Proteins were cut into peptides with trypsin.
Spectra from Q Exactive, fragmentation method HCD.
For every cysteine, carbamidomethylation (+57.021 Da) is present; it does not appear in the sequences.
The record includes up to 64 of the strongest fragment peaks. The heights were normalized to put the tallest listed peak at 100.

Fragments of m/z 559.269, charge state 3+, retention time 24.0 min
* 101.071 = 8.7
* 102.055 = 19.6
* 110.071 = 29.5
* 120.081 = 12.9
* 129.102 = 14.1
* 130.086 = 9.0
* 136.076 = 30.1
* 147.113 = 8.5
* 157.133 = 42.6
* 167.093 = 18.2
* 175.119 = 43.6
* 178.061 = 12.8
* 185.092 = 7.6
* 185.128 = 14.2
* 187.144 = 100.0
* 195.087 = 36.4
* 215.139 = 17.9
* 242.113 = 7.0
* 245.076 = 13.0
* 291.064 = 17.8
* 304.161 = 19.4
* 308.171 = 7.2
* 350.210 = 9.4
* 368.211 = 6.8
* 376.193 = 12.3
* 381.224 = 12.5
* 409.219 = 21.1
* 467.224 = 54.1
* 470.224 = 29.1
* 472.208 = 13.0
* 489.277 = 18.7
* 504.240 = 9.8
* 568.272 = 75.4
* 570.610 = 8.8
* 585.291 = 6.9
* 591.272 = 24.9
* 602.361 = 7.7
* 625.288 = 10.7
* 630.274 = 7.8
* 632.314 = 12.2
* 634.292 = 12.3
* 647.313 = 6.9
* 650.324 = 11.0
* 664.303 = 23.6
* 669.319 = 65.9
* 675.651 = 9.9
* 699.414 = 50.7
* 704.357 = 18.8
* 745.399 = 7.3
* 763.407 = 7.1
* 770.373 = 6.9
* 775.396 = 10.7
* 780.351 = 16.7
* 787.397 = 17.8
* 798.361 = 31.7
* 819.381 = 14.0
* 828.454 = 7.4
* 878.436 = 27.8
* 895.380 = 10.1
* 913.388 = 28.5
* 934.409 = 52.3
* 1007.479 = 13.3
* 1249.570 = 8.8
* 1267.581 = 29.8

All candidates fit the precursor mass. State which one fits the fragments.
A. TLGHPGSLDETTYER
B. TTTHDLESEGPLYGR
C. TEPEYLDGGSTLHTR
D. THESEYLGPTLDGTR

Selected: A, TLGHPGSLDETTYER.

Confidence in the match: 0.99
Labelled peaks:
| m/z | ion |
|---|---|
| 187.144 | a2 |
| 568.272 | y4 |
| 669.319 | y5 |
| 467.224 | y3 |
| 175.119 | y1 |
| 195.087 | internal GH |
| 798.361 | y6 |
| 136.076 | immonium Y |
| 1267.581 | y11 |
| 110.071 | immonium H |
| 470.224 | internal PGSLD |
| 913.388 | y7 |
| 878.436 | b9 |
| 409.219 | b4 |
| 102.055 | immonium E |
| 304.161 | y2 |
| 167.093 | internal GH-CO |
| 215.139 | b2 |
| 780.351 | y6-H2O |
| 1007.479 | b10 |
| 245.076 | internal DE |
| 381.224 | a4 |
| 634.292 | y11 2+ |
| 632.314 | b7-H2O |
| 650.324 | b7 |
| 625.288 | y11-H2O 2+ |
| 895.380 | y7-H2O |
| 504.240 | b10 2+ |
| 1249.570 | y11-H2O |
| 745.399 | b8-H2O |
| 308.171 | internal LGH |
| 763.407 | b8 |
| 242.113 | internal PGS |